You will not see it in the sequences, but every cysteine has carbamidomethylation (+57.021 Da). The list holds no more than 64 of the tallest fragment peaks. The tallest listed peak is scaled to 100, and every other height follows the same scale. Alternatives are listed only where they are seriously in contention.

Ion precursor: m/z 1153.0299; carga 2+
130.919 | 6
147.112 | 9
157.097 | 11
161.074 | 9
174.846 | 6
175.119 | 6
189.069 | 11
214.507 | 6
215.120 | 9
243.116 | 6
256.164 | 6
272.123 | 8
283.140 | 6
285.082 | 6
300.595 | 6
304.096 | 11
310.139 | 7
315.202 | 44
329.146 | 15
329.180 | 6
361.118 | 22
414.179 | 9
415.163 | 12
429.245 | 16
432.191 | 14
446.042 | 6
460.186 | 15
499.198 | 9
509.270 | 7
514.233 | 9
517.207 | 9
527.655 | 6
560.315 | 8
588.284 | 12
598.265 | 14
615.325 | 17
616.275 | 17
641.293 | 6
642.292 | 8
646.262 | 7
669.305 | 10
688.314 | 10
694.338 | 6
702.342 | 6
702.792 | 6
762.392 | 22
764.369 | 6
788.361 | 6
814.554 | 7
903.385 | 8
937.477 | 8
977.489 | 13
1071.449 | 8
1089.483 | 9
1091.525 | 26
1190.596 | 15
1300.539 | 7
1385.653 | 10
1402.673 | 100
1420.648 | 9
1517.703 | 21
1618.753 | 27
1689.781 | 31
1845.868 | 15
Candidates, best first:
1. GMGDVGVATDPDVNSQFWNPAK (99%)
Molecular formula: C100H149N27O34S
Monoisotopic mass: 2304.0481 Da
Error: -1.2 ppm
Share of listed intensity explained: 74%
Cleavages seen: 16 of 21
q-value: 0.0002
Peptide ends: one end was not made by the enzyme
Explained peaks:
y1+: 147.11
y3+: 315.20
y4+: 429.25
y5+: 615.33
y6+: 762.39
y8+: 977.49
y9+: 1091.53
y10+: 1190.60
y12+: 1402.67
y13+: 1517.70
y14+: 1618.75
y15+: 1689.78
y17+: 1845.87
b2+: 189.07
b4+: 361.12
b5+: 460.19
b6+: 517.21
b7+: 616.28
b9+: 788.36
b10+: 903.39
y12-NH3+: 1385.65
b6-H2O+: 499.20
b7-H2O+: 598.27
b8-H2O+: 669.31
a2+: 161.07
a5+: 432.19
a7+: 588.28
internal-VG: 157.10
internal-VGV: 256.16
internal-GDV: 272.12
internal-NPA: 283.14
internal-MGD: 304.10
internal-DVN: 329.15
internal-GVAT: 329.18
internal-PDVNSQ: 641.29

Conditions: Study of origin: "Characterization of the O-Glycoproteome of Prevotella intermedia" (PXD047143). This sample is of Prevotella intermedia ATCC 25611 = DSM 20706 origin. Recorded for this sample: strain: ATCC 25611. The peptides come from proteins digested with trypsin. Source instrument: Orbitrap Fusion Lumos.